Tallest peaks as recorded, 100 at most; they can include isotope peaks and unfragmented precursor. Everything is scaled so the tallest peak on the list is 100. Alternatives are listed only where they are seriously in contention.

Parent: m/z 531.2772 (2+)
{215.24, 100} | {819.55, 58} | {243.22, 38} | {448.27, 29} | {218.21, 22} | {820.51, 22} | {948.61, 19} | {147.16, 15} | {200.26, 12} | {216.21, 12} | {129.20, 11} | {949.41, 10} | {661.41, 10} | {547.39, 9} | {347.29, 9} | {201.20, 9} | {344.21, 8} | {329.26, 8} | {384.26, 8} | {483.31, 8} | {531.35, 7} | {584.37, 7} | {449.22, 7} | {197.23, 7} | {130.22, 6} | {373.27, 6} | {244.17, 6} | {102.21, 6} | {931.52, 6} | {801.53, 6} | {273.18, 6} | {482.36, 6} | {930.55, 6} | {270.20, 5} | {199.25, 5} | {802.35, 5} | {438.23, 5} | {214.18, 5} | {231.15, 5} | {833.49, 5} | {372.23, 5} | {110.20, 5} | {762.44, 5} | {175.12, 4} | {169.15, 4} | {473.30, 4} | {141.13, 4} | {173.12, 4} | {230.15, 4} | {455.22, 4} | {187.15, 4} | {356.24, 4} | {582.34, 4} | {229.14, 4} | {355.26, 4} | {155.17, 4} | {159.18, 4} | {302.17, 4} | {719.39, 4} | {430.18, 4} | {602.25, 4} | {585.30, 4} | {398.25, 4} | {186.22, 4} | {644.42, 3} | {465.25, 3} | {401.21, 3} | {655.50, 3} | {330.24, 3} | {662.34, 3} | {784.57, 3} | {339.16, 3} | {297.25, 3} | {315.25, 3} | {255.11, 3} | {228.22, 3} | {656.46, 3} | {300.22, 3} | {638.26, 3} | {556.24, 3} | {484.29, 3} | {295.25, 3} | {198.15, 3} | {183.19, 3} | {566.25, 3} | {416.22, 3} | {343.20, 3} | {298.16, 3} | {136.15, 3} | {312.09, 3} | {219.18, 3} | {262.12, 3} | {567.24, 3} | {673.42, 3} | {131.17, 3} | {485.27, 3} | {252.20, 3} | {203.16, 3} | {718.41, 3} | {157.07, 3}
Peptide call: LEGTNVTEAK - 99%
Molecular formula: C44H76N12O18; Intensity explained: 55%; Protein: Succinate--CoA ligase [GDP-forming] subunit beta, mitochondrial (LOC725169, A0A7M7L8V2)
Peak identities: 147.16 [y1], 218.21 [y2], 347.29 [y3], 448.27 [y4], 547.39 [y5], 661.41 [y6], 762.44 [y7], 819.55 [y8], 948.61 [y9], 243.22 [b2], 300.22 [b3], 129.20 [y1-H2O], 200.26 [y2-H2O], 329.26 [y3-H2O], 644.42 [y6-NH3], 930.55 [y9-H2O], 931.52 [y9-NH3], 215.24 [a2], 449.22 [y4 iso1], 662.34 [y6 iso1], 820.51 [y8 iso1], 949.41 [y9 iso1]

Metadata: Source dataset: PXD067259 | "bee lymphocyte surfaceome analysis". Sample origin: Apis mellifera. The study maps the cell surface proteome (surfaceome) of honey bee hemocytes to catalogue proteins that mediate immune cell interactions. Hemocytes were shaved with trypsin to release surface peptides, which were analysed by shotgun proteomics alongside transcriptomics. Recorded for this sample: material: hemocytes; extract: cell-surface tryptic shaving peptides. The digestion used trypsin. Instrument: Orbitrap Exploris 240 (fragmentation by HCD). Low-resolution MS/MS; allow 0.5 m/z on fragment masses.